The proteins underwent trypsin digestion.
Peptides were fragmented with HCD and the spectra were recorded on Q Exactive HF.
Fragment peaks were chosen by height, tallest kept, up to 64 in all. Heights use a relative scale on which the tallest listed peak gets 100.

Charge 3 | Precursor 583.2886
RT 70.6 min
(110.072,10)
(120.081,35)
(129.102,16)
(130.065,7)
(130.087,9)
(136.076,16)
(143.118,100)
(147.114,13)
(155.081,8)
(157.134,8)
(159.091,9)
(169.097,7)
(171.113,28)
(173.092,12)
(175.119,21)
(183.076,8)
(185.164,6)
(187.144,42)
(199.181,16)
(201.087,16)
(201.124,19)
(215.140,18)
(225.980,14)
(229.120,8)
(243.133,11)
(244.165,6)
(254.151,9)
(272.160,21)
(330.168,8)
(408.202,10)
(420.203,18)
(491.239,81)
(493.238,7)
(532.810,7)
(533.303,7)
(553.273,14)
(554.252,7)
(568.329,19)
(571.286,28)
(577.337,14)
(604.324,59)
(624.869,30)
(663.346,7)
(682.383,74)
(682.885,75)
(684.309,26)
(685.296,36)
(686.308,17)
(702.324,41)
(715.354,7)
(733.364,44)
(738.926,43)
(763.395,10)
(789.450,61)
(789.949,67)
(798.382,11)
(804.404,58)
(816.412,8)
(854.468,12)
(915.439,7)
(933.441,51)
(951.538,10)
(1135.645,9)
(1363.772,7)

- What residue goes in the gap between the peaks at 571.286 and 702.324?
  They sit 131.038 apart, and that matches methionine (M) (residue mass 131.040).

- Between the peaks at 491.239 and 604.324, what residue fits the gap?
  The residue matching the gap of 113.085 is leucine or isoleucine (L/I), residue mass 113.084.

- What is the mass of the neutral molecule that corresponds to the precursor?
  The calculation (m/z − 1.00728) × 3 returns 1746.844 Da.

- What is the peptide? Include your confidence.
  * QNTINMLEAELANMR (confident)

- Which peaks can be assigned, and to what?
  y1 (175.12), y3 (420.20), y4 (491.24), b5-H2O (553.27), b5-NH3 (554.25), b5 (571.29), y5 (604.32), b6-H2O (684.31), b6-NH3 (685.30), b6 (702.32), y6-H2O (715.35), y6 (733.36), b7-NH3 (798.38), y7 (804.40), y8-H2O (915.44), y8 (933.44)

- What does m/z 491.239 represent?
  The m/z 491.239 peak is y4, meaning the last 4 residues (ANMR), charge 1+.

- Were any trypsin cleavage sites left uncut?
  Missed sites: 0.

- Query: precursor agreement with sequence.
  The theoretical m/z is 583.2870, which gives an error of +2.7 ppm.